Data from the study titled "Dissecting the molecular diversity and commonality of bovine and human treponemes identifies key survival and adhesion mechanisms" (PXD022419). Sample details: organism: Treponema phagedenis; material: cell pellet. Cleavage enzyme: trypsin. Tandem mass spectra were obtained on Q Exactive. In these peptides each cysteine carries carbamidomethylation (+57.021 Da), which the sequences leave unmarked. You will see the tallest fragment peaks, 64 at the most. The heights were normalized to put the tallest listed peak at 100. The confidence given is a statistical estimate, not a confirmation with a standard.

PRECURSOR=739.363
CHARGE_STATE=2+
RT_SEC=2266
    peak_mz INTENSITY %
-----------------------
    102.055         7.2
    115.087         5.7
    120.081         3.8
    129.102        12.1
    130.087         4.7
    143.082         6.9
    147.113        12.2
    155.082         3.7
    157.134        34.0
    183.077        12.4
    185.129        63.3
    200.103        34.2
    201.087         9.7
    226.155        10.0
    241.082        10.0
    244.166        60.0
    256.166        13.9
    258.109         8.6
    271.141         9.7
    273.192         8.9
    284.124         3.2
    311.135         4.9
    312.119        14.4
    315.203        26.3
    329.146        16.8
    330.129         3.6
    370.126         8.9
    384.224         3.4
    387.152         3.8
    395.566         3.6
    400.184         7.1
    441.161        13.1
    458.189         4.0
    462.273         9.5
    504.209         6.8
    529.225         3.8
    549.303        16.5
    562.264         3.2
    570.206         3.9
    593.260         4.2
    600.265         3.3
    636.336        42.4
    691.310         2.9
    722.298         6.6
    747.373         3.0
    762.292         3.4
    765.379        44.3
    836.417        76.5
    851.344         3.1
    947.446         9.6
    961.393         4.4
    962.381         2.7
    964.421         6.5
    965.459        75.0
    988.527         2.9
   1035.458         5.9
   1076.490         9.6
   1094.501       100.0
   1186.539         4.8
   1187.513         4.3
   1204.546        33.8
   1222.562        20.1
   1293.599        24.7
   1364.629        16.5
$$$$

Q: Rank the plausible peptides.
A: IAAQEEAESSFAPK
Certainty: 0.99

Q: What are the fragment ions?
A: 1094.50 = y10+, 836.42 = y8+, 965.46 = y9+, 185.13 = b2+, 244.17 = y2+, 765.38 = y7+, 636.34 = y6+, 200.10 = internal AQ, 157.13 = a2+, 1204.55 = y11-H2O+, 315.20 = y3+, 1293.60 = y12+, 1222.56 = y11+, 329.15 = internal AQE, 1364.63 = y13+, 549.30 = y5+, 312.12 = internal EEA-H2O, 256.17 = b3+, 183.08 = internal EA-H2O, 147.11 = y1+, 129.10 = y1-H2O+, 226.16 = y2-H2O+, 201.09 = internal EA, 271.14 = internal AAQ, 947.45 = y9-H2O+, 1076.49 = y10-H2O+, 462.27 = y4+, 258.11 = internal QE, 102.06 = immonium E, 400.18 = internal AAQE, 143.08 = internal AA, 115.09 = internal AA-CO, 311.14 = internal AQE-H2O, 130.09 = y1-NH3+, 458.19 = internal AQEE, 120.08 = immonium F, 387.15 = internal QEE, 330.13 = internal EEA, 384.22 = b4+, 747.37 = y7-H2O+